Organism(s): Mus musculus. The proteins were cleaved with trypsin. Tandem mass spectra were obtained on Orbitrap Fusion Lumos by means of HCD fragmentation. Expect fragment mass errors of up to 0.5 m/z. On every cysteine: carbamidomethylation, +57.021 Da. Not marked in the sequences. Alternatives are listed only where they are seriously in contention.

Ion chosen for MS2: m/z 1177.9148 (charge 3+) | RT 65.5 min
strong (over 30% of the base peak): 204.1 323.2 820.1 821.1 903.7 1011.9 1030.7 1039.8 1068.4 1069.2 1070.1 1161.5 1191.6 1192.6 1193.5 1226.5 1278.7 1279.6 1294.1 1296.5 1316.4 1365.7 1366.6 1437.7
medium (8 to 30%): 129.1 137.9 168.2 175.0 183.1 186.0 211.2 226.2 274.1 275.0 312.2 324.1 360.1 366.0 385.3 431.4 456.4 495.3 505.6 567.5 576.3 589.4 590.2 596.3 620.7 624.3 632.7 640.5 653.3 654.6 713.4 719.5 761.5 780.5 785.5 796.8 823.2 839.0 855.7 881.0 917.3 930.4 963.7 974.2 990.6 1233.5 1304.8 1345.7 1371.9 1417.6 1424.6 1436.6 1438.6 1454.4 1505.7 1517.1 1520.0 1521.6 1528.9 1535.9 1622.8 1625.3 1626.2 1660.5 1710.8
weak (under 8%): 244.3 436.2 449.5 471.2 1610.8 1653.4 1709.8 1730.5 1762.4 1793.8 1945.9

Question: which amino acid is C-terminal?
That is arginine (R).

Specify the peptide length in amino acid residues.
Peptide length = 38 residues.

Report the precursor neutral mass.
Computed: 3530.723 Da. Method: (m/z − 1.00728) × 3.

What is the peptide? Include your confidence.
TSLPPKPGTMAAASSGPASLSSVASSPMSSSLGTAGQR 99%

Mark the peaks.
175.0 → y1
274.1 → a3
360.1 → y3
431.4 → y4
589.4 → y6
624.3 → b6
761.5 → b8-NH3
855.7 → b19++ or y18++
963.7 → y10
1030.7 → y22-H2O++
1039.8 → y22++
1068.4 → y23++
1191.6 → y12
1192.6 → y12 isotope
1226.5 → y27++
1278.7 → y13
1279.6 → y13 isotope
1365.7 → y14
1366.6 → y14 isotope
1436.6 → y15
1437.7 → b16-NH3
1438.6 → b16-NH3 isotope
1535.9 → y16
1622.8 → y17 or b18

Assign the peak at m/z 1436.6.
m/z: 1436.6 | Ion: y15 | Description: the last 15 residues (ASSPMSSSLGTAGQR), charge 1+

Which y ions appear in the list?
y1, y3, y4, y6, y10, y12, y13, y14, y15, y16, y22, y23 and y27.

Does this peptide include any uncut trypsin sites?
Count: 0.